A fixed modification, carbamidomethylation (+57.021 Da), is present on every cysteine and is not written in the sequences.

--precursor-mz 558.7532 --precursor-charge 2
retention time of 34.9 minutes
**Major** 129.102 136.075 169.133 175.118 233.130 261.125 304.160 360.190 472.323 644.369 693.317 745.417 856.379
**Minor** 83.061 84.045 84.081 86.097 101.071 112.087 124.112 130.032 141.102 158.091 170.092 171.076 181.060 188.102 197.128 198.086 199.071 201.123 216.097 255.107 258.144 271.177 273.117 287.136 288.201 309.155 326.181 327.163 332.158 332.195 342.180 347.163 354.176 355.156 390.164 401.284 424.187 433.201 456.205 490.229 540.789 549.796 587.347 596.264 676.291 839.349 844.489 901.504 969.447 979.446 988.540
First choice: M(ox)LYPYEER 0.99
Modifications: oxidation on M1
Theoretical neutral mass: 1115.4957 Da
Precursor mass error: -3.5 ppm
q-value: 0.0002
Precursor neutral mass: 1115.492 Da
Stretches of unproven order: M1-L2
Assignments:
immonium E-H2O: 84.045
immonium L/I: 86.097
immonium R-NH3: 112.087
immonium Y: 136.075
y1-NH3: 158.091
y1: 175.118
b2-CH4SO: 197.128
a2: 233.130
b2: 261.125
y2-NH3: 287.136
y2: 304.160
y5++: 347.163
b3-CH4SO: 360.190
internal-PYE: 390.164
b3: 424.187
y3: 433.201
y4: 596.264
y5-NH3: 676.291
y5: 693.317
y6-NH3: 839.349
y6: 856.379
Another precursor seems to contribute: QSGVTGDALLR, 2+, precursor 558.80. Ions: b2 216.097, b3 273.117, y2 288.201, y3 401.284, y4 472.323, y5 587.347, y6 644.369, y7 745.417, y8 844.489, y9 901.504, y10 988.540

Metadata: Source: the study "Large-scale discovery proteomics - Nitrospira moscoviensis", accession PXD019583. The sample was sourced from Nitrospira moscoviensis. Experimental condition: run type: fraction series; strain: M-1; genome: NZ_CP011801.1; material: cells; medium: NOB mineral salts medium with nitrite; setting: membrane bioreactor, steady state; extract: soluble protein fraction, high pH reversed-phase fractionated; fraction: high pH fraction 3. Protease: trypsin. The mass spectrometer was Q Exactive.